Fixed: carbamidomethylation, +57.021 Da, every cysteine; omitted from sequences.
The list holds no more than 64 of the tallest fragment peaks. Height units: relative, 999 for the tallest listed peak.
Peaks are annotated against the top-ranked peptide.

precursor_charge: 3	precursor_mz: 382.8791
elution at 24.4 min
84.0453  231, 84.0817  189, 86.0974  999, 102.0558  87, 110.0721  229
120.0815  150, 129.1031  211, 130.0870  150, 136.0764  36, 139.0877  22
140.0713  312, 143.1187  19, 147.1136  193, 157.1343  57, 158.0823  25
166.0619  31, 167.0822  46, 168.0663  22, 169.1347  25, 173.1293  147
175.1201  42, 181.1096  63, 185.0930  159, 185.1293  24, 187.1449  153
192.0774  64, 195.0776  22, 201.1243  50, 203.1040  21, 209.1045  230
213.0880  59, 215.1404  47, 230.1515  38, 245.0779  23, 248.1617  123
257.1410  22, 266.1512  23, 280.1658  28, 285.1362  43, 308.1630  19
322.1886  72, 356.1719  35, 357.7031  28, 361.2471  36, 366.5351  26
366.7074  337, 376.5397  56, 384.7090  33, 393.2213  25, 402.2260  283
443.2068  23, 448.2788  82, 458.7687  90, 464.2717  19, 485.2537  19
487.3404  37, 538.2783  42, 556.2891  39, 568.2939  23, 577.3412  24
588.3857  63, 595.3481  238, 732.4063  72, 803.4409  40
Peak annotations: 147.1136 (y_1) | 248.1617 (y_2) | 361.2471 (y_3) | 448.2788 (y_4) | 595.3481 (y_5) | 732.4063 (y_6) | 366.7074 (y_6²⁺) | 803.4409 (y_7) | 402.2260 (y_7²⁺) | 458.7687 (y_8²⁺) | 129.1031 (y_1-H2O) | 130.0870 (y_1-NH3) | 230.1515 (y_2-H2O) | 577.3412 (y_5-H2O) | 357.7031 (y_6-H2O²⁺) | 393.2213 (y_7-H2O²⁺) | 213.0880 (b_2-H2O) | 102.0558 (a_1) | 203.1040 (a_2) | 157.1343 (LA-CO internal) | 173.1293 (SL-CO internal) | 181.1096 (AH-CO internal) | 185.1293 (LA internal) | 187.1449 (TL-CO internal) | 201.1243 (SL internal) | 209.1045 (AH internal) | 215.1404 (TL internal) | 257.1410 (HF-CO internal) | 285.1362 (HF internal) | 322.1886 (LAH internal) | 356.1719 (AHF internal) | 443.2068 (AHFS internal) | 485.2537 (HFSL internal) | 84.0453 (immonium E-H2O) | 84.0817 (immonium K-NH3) | 86.0974 (immonium L/I) | 110.0721 (immonium H) | 120.0815 (immonium F)
Sequence: ETLAHFSLTK (confident, 99%)
Modified residues: none; Mass error: +6.4 ppm; Explained intensity: 80%; Cleavages seen: 8 of 9; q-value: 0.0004; Species: Equus caballus; Order not fixed by the main ion series: E1-T2

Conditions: Derived from Equus caballus. Conditions of this sample: material: airway mucus from bronchoalveolar lavage fluid; extract: Alcian Blue precipitated mucus pellet, FASP tryptic digest. Proteolytic enzyme: trypsin. Recorded with HCD fragmentation (instrument: Q Exactive HF).